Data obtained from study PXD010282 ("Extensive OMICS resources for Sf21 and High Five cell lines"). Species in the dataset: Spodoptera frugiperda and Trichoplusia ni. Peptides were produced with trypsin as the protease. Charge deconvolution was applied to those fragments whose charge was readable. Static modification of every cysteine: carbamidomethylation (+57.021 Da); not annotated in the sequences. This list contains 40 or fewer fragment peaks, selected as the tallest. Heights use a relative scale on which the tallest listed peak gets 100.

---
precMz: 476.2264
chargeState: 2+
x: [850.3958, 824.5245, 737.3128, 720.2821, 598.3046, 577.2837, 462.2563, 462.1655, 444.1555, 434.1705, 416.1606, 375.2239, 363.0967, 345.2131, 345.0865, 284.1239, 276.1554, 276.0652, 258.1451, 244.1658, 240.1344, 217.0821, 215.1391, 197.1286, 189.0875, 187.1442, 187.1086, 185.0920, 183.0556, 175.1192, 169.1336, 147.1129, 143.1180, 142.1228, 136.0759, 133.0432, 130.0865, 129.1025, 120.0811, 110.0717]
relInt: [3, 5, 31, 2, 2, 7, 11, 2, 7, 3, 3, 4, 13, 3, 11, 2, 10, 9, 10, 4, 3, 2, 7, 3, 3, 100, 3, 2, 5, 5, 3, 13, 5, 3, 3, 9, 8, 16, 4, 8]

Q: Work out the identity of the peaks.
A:
- y1, 147.1129
- y2, 276.1554
- y3, 375.2239
- y4, 462.2563
- y5, 577.2837
- y6, 737.3128
- y7, 850.3958
- b2, 215.1391
- y1-H2O, 129.1025
- y1-NH3, 130.0865
- y2-H2O, 258.1451
- y6-NH3, 720.2821
- b2-H2O, 197.1286
- a2, 187.1442
- SV internal, 187.1086
- CD internal, 276.0652
- CDS-H2O internal, 345.0865
- CDS internal, 363.0967
- CDSV internal, 462.1655
- imm(C(cam)), 133.0432

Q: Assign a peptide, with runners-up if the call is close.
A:
  TLCDSVEK | 99%

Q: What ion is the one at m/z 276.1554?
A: The peak at m/z 276.1554 is the ion y2, which here means the last 2 residues (EK), charge 1+.

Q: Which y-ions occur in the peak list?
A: y1, y2, y3, y4, y5, y6 and y7.